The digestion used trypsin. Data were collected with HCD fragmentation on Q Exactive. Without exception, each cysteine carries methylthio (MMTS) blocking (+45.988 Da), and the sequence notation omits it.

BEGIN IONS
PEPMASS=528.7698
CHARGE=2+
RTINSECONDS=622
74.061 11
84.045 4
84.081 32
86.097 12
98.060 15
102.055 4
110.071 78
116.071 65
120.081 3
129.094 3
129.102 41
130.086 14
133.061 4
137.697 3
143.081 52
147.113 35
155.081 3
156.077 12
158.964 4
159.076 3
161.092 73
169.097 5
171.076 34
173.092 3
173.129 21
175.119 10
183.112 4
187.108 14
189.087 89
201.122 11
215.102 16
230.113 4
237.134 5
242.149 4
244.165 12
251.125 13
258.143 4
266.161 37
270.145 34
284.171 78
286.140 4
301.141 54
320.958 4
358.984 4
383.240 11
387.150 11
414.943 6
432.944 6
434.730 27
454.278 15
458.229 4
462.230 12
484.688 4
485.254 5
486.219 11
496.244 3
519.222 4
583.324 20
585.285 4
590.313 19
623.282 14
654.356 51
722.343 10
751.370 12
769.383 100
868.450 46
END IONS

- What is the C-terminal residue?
  Lysine, i.e. K.

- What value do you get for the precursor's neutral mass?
  1055.525 Da, which is the difference m/z − 1.00728 multiplied by 2.

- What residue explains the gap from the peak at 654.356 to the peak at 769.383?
  The peaks are 115.027 apart, matching aspartate (D) with residue mass 115.027.

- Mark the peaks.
  immonium T at 74.061 | immonium E-H2O at 84.045 | immonium K-NH3 at 84.081 | immonium E at 102.055 | immonium H at 110.071 | y1-H2O at 129.102 | y1-NH3 at 130.086 | y1 at 147.113 | a2 at 161.092 | b2-H2O at 171.076 | int. TV-CO at 173.129 | int. TV-H2O at 183.112 | int. VD-CO at 187.108 | b2 at 189.087 | int. TV at 201.122 | int. VD at 215.102 | int. VH at 237.134 | y2-H2O at 266.161 | b3-H2O at 270.145 | y2 at 284.171 | int. VDA at 286.140 | y3 at 383.240 | int. DAEA at 387.150 | y8++ at 434.730 | y4 at 454.278 | y9++ at 485.254 | y5 at 583.324 | y6 at 654.356 | y7-H2O at 751.370 | y7 at 769.383 | y8 at 868.450

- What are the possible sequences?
  STVDAEAVHK
Confidence in the match: very strong, 99%

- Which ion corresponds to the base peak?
  Peak at m/z 769.383, assigned y7: the last 7 residues (DAEAVHK), charge 1+.

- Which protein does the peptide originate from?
  DNA mismatch repair protein Msh6 (MSH6, P52701), residues 1343 to 1352.

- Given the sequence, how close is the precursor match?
  We calculate m/z 528.7696, so the error is +0.3 ppm.

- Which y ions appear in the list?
  y1, y2, y3, y4, y5, y6, y7, y8 and y9.